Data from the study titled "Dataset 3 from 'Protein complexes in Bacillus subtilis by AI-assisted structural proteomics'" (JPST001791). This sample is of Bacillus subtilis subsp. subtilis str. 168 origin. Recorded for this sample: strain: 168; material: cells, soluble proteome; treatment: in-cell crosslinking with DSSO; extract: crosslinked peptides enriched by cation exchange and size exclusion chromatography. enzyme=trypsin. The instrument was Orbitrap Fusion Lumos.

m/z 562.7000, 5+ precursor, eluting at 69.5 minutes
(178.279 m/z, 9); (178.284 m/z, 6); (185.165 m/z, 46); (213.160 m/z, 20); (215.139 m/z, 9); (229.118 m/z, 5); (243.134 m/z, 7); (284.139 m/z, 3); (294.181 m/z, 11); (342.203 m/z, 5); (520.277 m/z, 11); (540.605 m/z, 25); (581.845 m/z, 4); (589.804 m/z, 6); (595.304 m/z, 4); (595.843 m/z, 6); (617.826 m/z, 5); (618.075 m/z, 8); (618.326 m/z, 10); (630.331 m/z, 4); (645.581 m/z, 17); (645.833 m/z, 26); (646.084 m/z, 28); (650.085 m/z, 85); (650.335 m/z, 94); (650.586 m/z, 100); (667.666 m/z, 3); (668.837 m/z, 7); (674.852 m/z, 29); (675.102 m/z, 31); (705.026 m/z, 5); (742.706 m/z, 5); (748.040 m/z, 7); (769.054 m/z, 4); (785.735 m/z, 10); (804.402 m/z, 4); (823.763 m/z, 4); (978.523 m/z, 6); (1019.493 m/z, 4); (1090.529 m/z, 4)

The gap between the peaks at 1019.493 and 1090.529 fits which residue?
The distance between the peaks is 71.036, which fits the residue mass of alanine (A), 71.037.

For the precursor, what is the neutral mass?
Neutral mass = 5 × (m/z − 1.00728) = 2808.464 Da.

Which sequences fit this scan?
LVEIIELKDHPWFVASQFHPEFK
Match confidence: 99%
Alternative assignments: none in contention

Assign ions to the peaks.
a2+ = 185.165; b2+ = 213.160; y2+ = 294.181; b3+ = 342.203; y4+ = 520.277; y13+++ = 540.605; y10++ = 595.304; b10++ = 595.843; y11++ = 668.837; y17+++ = 705.026; y18+++ = 748.040; y19+++ = 785.735; y6+ = 804.402; y8+ = 1019.493; y9+ = 1090.529

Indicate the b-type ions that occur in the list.
b2, b3 and b10.

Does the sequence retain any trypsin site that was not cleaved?
Yes, 1: after K8.